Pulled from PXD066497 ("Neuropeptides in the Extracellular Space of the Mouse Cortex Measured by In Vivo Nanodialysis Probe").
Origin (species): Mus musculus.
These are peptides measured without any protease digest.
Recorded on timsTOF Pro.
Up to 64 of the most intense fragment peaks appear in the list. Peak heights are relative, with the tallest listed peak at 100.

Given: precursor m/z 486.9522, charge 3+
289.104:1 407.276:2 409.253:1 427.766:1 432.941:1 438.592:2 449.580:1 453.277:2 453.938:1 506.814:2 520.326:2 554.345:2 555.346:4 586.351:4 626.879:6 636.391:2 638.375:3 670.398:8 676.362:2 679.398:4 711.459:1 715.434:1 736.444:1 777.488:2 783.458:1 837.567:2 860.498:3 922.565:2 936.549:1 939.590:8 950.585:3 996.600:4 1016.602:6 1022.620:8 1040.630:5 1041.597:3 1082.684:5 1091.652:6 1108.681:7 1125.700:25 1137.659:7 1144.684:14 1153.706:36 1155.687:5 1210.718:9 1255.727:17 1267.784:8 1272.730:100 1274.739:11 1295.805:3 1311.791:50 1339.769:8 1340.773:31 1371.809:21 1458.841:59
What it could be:
1) SVQKRAIRTLWT [almost certain]
PTMs: none | Formula: C65H111N21O17 | Theoretical neutral mass: 1457.8467 Da | Precursor mass error: -8.2 ppm | Matched intensity: 66% | Backbone bonds with an ion: 11 of 11 | Protein match: Phosphoglycerate mutase 1 (Pgam1, Q9DBJ1) | Residues the ladder does not order: none
Fragment matches:
  670.398 b6+
  676.362 y5+
  860.498 y7+
  922.565 b8-NH3+
  939.590 b8+
  1016.602 y8+
  1022.620 b9-H2O+
  1040.630 b9+
  1144.684 y9+
  1153.706 b10+
  1255.727 y10-NH3+
  1272.730 y10+
  1311.791 a11+
  1339.769 b11+
  1371.809 y11+
  1458.841 parent+